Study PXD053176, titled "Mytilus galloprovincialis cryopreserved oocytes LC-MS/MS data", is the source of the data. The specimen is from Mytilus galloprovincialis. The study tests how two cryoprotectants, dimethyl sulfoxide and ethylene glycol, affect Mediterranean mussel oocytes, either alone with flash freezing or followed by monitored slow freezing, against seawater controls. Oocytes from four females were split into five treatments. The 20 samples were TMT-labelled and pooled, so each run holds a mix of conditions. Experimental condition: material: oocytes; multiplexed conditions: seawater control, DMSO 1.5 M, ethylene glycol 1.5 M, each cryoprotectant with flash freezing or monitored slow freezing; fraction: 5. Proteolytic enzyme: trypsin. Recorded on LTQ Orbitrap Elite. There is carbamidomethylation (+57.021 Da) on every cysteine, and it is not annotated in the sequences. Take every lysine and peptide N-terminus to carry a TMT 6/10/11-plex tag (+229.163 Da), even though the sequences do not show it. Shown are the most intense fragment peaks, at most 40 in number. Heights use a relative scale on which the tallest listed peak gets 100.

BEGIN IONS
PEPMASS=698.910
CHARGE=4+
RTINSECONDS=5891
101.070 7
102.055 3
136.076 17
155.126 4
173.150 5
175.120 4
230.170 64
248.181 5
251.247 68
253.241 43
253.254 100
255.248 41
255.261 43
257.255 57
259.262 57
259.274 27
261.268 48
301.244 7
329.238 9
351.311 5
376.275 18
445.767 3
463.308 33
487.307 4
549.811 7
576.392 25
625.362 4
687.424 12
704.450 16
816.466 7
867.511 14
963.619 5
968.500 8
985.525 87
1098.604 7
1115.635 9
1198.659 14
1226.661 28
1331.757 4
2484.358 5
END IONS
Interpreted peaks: y1+ +K (376.275), y4+ +KTE (963.619), b1+ +V (329.238), b3+ +AS (487.307), b5+ +LS (687.424), b6+ +E (816.466), a1+ (301.244), imm(Q) (101.070), imm(E) (102.055), whole tag (230.170)
Candidates:
  VASLSELQGNKEDKTEK - fairly confident, 90%
Mods: only the fixed ones | Formula: C110[13C]16H214N26[15N]4O39 | Backbone bonds with an ion: 6 of 16 | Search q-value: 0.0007
Likely interfering peptide: RQQVEDLQYQLSK (3+), giving y2+ (463.308), y3+ (576.392), y4+ (704.450), y5+ (867.511), b6+ (985.525), b7+ (1098.604), b8+ (1226.661)